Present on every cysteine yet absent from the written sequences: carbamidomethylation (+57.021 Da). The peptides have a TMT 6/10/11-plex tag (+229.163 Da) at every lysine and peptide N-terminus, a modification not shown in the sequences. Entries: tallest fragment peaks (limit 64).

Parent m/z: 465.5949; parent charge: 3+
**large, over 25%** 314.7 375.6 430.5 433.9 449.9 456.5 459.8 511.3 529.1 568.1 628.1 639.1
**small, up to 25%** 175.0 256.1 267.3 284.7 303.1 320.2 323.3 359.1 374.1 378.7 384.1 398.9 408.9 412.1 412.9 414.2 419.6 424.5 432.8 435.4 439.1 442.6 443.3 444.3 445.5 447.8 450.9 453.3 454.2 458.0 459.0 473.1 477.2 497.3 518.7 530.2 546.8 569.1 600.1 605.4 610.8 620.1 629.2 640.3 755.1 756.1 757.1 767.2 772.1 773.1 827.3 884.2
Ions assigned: 459.8 -> p-H2O+++; 568.1 -> y5; 639.1 -> y6; 511.3 -> b8++ or y4; 628.1 -> b4; 529.1 -> b3; 433.9 -> y8++ or b7-H2O++; 374.1 -> y3; 610.8 -> b10++; 378.7 -> b5++; 320.2 -> y6++; 756.1 -> b5; 629.2 -> b4 iso1; 414.2 -> b6++; 284.7 -> y5++; 384.1 -> y7++; 530.2 -> b3 iso1; 546.8 -> b9++; 884.2 -> b7; 569.1 -> y5 iso1; 175.0 -> y1; 767.2 -> y7; 303.1 -> y2; 827.3 -> b6; 640.3 -> y6 iso1; 442.6 -> b7++; 518.7 -> y10++; 757.1 -> b5 iso1; 359.1 -> b1
Proposed peptide: ELGVQAGHAQR (prob. 0.99)
Modifications: only the fixed ones
Formula: C56[13C]4H100N19[15N]O18
Error: -0.0 ppm
Intensity explained: 53%
Cleavages seen: 9 of 10
Protein: Janus kinase and microtubule-interacting protein 3 (Jakmip3, Q5DTN8)
Protein's organism: Mus musculus
Precursor neutral mass: 1393.763 Da
Order not fixed by the main ion series: L2-G3

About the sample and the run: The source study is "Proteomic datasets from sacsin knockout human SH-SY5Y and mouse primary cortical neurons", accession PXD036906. The sample material stems from Mus musculus. The proteins were cleaved with trypsin. Fragmentation = CID. Expect fragment mass errors of up to 0.5 m/z.